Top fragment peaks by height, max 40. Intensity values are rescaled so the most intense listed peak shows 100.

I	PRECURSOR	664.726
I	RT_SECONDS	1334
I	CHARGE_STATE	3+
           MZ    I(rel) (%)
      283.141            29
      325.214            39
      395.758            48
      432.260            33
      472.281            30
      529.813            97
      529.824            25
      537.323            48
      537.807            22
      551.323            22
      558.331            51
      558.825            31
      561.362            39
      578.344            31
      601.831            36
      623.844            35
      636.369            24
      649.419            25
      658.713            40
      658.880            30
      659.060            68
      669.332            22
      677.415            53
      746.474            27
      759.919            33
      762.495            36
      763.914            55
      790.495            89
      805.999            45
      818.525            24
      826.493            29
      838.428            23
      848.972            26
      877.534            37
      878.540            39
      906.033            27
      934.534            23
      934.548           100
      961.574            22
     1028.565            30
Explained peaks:
b8++ 395.76
y10-H2O++ 472.28
y11++ 529.81
y12++ 558.33
y5 561.36
b6 578.34
y13++ 601.83
b14++ 623.84
a7 649.42
parent-H2O+++ 658.71
parent-NH3+++ 659.06
b7 677.42
y7 746.47
b17++ 759.92
a8 762.50
b8 790.50
b9 877.53
b9 isotope 878.54
b10 934.55
y10 961.57
Putative IDs:
1) AGPRPVVLSGPSGAGKSTLLK (0.90)
Modified residues: none; Calculated mass: 1991.1528 Da; Explained intensity: 61%; Cleavages seen: 9 of 20; Taxon: Mus musculus; Measured neutral mass: 1991.156 Da

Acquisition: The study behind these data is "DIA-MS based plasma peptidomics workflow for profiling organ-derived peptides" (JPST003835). Sample source (organism): Mus musculus. Digestion: none; peptides measured without protease treatment. Instrument of acquisition: timsTOF HT.